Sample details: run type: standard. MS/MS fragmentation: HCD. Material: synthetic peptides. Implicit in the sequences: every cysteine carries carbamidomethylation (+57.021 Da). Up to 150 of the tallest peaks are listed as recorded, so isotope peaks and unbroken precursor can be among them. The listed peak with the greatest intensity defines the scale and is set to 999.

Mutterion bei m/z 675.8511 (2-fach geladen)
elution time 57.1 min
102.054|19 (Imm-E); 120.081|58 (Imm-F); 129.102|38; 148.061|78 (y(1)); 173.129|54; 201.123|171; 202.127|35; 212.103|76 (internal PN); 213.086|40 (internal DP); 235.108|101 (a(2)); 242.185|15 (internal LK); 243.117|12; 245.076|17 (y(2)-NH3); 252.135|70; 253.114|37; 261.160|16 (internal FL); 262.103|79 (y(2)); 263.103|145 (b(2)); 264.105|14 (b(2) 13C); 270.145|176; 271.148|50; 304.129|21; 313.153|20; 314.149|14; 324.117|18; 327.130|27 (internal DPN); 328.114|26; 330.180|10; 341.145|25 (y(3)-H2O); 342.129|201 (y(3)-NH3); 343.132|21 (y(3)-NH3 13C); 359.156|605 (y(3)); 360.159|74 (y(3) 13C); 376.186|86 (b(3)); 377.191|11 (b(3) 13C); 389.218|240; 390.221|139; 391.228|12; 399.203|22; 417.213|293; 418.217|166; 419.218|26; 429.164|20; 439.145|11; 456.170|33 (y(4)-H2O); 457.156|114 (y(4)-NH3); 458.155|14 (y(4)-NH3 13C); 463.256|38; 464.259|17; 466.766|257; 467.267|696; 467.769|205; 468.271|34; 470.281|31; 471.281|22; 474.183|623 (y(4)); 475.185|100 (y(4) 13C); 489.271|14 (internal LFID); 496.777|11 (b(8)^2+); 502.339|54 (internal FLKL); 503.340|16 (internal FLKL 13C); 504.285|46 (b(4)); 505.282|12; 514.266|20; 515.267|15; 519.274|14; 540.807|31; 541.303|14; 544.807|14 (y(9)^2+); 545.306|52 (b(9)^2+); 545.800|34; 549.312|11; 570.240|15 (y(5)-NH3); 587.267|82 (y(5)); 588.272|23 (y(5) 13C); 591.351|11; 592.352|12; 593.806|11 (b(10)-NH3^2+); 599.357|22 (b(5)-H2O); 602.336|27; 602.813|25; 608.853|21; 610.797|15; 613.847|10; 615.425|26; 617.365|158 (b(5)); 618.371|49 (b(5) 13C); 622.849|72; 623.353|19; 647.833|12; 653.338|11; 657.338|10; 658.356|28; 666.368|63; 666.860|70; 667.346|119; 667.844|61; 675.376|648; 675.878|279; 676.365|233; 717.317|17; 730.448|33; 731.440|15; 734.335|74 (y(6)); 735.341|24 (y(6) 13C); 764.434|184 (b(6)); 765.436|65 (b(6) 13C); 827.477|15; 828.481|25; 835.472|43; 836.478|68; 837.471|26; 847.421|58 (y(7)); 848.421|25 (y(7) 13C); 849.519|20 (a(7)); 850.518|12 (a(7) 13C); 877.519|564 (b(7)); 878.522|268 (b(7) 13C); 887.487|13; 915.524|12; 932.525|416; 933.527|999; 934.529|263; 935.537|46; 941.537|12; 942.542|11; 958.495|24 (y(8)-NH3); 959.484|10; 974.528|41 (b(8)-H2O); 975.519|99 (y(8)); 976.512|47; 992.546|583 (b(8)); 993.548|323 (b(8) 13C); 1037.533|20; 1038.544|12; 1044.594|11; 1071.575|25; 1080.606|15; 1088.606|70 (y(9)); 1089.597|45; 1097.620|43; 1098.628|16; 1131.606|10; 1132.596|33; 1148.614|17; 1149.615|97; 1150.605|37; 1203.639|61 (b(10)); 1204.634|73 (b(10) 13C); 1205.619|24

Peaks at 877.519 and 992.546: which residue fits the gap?
A residue mass of 115.027, that of aspartate (D), matches the observed gap of 115.027.

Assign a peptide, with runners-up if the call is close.
DFLKLFIDPNE
Conf.: 99%

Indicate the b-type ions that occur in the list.
b2, b3, b4, b5, b6, b7, b8, b9 and b10.

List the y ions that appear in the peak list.
y1, y2, y3, y4, y5, y6, y7, y8 and y9.

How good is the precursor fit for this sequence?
+0.7 ppm, based on a calculated m/z of 675.8506.